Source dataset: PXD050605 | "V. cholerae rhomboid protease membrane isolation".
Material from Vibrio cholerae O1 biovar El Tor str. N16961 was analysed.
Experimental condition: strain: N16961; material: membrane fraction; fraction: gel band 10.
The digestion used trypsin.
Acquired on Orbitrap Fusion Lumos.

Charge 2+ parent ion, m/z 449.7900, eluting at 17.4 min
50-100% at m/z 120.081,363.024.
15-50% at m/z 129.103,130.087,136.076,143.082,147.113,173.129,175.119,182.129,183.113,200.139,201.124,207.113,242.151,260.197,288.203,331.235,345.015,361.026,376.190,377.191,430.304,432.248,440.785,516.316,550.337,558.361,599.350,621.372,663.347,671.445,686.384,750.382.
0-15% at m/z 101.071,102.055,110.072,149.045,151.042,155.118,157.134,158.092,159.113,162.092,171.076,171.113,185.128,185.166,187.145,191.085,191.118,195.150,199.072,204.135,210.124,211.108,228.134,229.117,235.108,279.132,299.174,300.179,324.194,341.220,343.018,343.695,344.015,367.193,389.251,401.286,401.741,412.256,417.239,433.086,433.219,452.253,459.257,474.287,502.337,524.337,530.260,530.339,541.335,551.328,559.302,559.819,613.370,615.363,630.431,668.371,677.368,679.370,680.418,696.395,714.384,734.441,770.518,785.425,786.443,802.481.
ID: QVLQVAIK, 99%
Modified residues: none | Molecular formula: C41H75N11O11 | Calculated monoisotopic mass: 897.5648 Da | Share of listed intensity explained: 27% | Bond coverage: 7 of 7 | From protein: Formamidopyrimidine-DNA glycosylase (mutM, Q9KVC5) | Measured neutral mass: 897.565 Da | Order not shown by the fragments: none
What each peak is: 147.113: y1, 260.197: y2, 331.235: y3, 430.304: y4, 558.361: y5, 671.445: y6, 770.518: y7, 228.134: b2, 341.220: b3, 129.103: y1-H2O, 130.087: y1-NH3, 541.335: y5-NH3, 210.124: b2-H2O, 211.108: b2-NH3, 324.194: b3-NH3, 452.253: b4-NH3, 550.337: b5-H2O, 621.372: b6-H2O, 101.071: a1, 200.139: a2, 440.785: precursor-H2O++, 299.174: int. QVA, 412.256: int. LQVA